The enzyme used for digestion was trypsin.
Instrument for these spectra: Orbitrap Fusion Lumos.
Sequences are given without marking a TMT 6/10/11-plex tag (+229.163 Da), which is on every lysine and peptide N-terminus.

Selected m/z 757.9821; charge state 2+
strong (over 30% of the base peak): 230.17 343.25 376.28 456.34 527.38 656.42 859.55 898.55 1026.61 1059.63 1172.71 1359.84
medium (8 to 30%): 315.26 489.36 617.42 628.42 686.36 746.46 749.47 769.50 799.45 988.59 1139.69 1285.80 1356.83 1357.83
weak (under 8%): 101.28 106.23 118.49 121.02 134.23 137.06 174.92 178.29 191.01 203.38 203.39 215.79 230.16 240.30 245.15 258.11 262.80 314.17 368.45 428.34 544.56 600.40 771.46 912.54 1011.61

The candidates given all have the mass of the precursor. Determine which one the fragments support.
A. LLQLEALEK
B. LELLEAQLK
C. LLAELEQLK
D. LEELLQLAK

LLAELEQLK, listed as C. Ion matches (b and y): 6 for A, 8 for B, 16 for C and 4 for D.

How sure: confident
Matched peaks:
- 230.17: cleaved tag
- 258.11: int. EQ
- 314.17: int. LAE
- 315.26: a1
- 343.25: b1
- 376.28: y1
- 428.34: a2
- 456.34: b2
- 489.36: y2
- 527.38: b3
- 600.40: y3-NH3
- 617.42: y3
- 628.42: a4
- 656.42: b4
- 746.46: y4
- 749.47: precursor-NH3 2+
- 769.50: b5
- 859.55: y5
- 898.55: b6
- 988.59: y6
- 1026.61: b7
- 1059.63: y7
- 1139.69: b8
- 1172.71: y8